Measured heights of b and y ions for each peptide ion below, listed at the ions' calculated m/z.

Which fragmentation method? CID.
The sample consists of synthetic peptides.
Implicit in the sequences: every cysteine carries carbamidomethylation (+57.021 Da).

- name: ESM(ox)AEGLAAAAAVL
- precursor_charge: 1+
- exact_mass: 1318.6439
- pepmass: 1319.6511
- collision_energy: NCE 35
805.340; 20 [b8]
876.377; 50 [b9]
947.414; 100 [b10]
1018.451; 180 [b11]
1089.488; 370 [b12]
1188.557; 999 [b13]
1190.609; 10 [y13]

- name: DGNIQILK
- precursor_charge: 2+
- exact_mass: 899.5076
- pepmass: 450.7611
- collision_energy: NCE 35
147.113; 462 [y1]
173.056; 129 [b2]
251.173; 21 [y4²⁺]
260.197; 601 [y2]
287.099; 279 [b3]
364.737; 279 [y6²⁺]
373.281; 601 [y3]
393.248; 129 [y7²⁺]
400.183; 354 [b4]
501.340; 999 [y4]
528.241; 161 [b5]
614.424; 430 [y5]
641.325; 279 [b6]
728.466; 258 [y6]
754.409; 634 [b7]
785.488; 86 [y7]

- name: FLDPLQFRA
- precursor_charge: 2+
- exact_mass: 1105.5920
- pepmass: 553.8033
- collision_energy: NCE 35
246.156; 40 [y2]
261.160; 260 [b2]
317.687; 20 [y5²⁺]
366.214; 120 [y6²⁺]
376.187; 539 [b3]
393.224; 140 [y3]
423.727; 310 [y7²⁺]
473.239; 100 [b4]
480.269; 50 [y8²⁺]
509.279; 470 [b8²⁺]
521.283; 180 [y4]
586.324; 40 [b5]
634.367; 40 [y5]
714.382; 400 [b6]
731.420; 999 [y6]
846.447; 989 [y7]
861.451; 50 [b7]
959.531; 30 [y8]

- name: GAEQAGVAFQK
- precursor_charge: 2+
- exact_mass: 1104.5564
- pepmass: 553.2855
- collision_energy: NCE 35
258.108; 190 [b3]
275.171; 120 [y2]
386.167; 120 [b4]
422.240; 559 [y3]
424.735; 50 [y8²⁺]
457.204; 500 [b5]
489.256; 220 [y9²⁺]
493.277; 999 [y4]
514.226; 100 [b6]
524.775; 20 [y10²⁺]
592.345; 130 [y5]
613.294; 569 [b7]
649.367; 969 [y6]
684.331; 380 [b8]
720.404; 420 [y7]
831.400; 210 [b9]
848.462; 200 [y8]
959.458; 220 [b10]
977.505; 30 [y9]

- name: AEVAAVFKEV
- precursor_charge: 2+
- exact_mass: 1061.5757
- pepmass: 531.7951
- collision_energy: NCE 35
201.087; 190 [b2]
247.129; 210 [y2]
300.155; 220 [b3]
346.703; 20 [y6²⁺]
371.193; 170 [b4]
375.224; 270 [y3]
408.734; 80 [b8²⁺]
431.755; 120 [y8²⁺]
442.230; 310 [b5]
473.256; 759 [b9²⁺]
496.277; 70 [y9²⁺]
522.292; 559 [y4]
541.298; 400 [b6]
621.361; 480 [y5]
688.366; 480 [b7]
692.398; 420 [y6]
763.435; 400 [y7]
816.461; 689 [b8]
862.503; 290 [y8]
945.504; 999 [b9]

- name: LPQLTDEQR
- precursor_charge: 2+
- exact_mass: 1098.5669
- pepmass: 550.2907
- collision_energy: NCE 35
175.119; 40 [y1]
211.144; 40 [b2]
303.178; 220 [y2]
324.651; 30 [y5²⁺]
339.203; 100 [b3]
432.220; 140 [y3]
445.222; 60 [y7²⁺]
452.287; 90 [b4]
493.749; 999 [y8²⁺]
648.295; 360 [y5]
668.361; 80 [b6]
761.379; 310 [y6]
797.404; 70 [b7]
889.437; 180 [y7]
925.463; 30 [b8]
986.490; 30 [y8]

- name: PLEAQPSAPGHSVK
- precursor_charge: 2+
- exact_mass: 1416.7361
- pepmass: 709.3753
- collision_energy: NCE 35
211.144; 20 [b2]
333.213; 10 [y3]
340.187; 90 [b3]
411.224; 90 [b4]
504.267; 10 [y10²⁺]
539.282; 270 [b5]
539.786; 30 [y11²⁺]
586.788; 20 [b12²⁺]
604.307; 40 [y12²⁺]
624.346; 190 [y6]
636.335; 30 [b6]
660.849; 20 [y13²⁺]
695.383; 30 [y7]
782.416; 30 [y8]
794.404; 70 [b8]
879.468; 999 [y9]
1007.527; 60 [y10]
1078.564; 90 [y11]
1085.537; 30 [b11]
1172.569; 10 [b12]
1207.607; 40 [y12]
1271.638; 10 [b13]

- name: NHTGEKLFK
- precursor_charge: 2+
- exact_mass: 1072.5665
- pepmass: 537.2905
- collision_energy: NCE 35
252.109; 559 [b2]
270.114; 10 [b5²⁺]
294.181; 120 [y2]
334.162; 10 [b6²⁺]
353.157; 90 [b3]
361.216; 20 [y6²⁺]
390.704; 130 [b7²⁺]
407.265; 160 [y3]
410.178; 20 [b4]
464.238; 160 [b8²⁺]
480.269; 330 [y8²⁺]
664.403; 30 [y5]
667.316; 70 [b6]
721.424; 509 [y6]
780.400; 70 [b7]
822.472; 999 [y7]
927.468; 350 [b8]